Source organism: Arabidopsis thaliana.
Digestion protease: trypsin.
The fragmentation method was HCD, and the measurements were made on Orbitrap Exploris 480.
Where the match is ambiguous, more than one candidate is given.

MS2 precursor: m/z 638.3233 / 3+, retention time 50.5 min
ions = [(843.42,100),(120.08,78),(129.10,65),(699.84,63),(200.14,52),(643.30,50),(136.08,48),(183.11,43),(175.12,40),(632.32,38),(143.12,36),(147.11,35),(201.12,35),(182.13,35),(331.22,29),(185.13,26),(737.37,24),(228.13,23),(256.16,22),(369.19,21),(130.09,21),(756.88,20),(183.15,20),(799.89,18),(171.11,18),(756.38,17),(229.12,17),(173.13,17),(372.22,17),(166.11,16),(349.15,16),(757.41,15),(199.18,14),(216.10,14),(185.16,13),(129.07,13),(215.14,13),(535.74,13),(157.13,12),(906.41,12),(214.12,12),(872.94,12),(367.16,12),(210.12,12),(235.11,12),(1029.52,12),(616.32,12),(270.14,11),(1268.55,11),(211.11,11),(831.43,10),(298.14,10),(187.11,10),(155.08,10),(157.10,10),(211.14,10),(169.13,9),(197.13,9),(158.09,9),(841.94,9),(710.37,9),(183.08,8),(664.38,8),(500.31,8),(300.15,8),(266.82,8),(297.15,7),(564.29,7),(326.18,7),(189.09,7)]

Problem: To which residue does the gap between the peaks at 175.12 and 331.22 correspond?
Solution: The step is 156.10; arginine (R) has residue mass 156.10 and matches it.

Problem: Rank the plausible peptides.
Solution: QVSSILSQFADFSGDRR [confident, 99%]

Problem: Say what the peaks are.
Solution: 843.42 -> y15 2+; 120.08 -> Imm-F; 699.84 -> y12 2+; 200.14 -> a2; 643.30 -> y11 2+; 183.11 -> int SI-H2O; 175.12 -> y1; 632.32 -> prec-H2O 3+; 201.12 -> int SI; 331.22 -> y2; 737.37 -> y6; 228.13 -> b2; 369.19 -> y6 2+; 756.88 -> y13 2+ 13C; 799.89 -> y14 2+; 756.38 -> y13 2+; 173.13 -> int SI-CO; 166.11 -> y2 2+; 216.10 -> int SQ; 535.74 -> y9 2+; 906.41 -> y8-NH3; 210.12 -> b2-H2O; 235.11 -> int FS; 1268.55 -> y11-NH3; 211.11 -> b2-NH3; 298.14 -> b3-NH3; 187.11 -> int VS; 158.09 -> y1-NH3; 297.15 -> b3-H2O

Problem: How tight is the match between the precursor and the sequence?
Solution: Referenced to the computed m/z of 638.3219, the error is +2.2 ppm.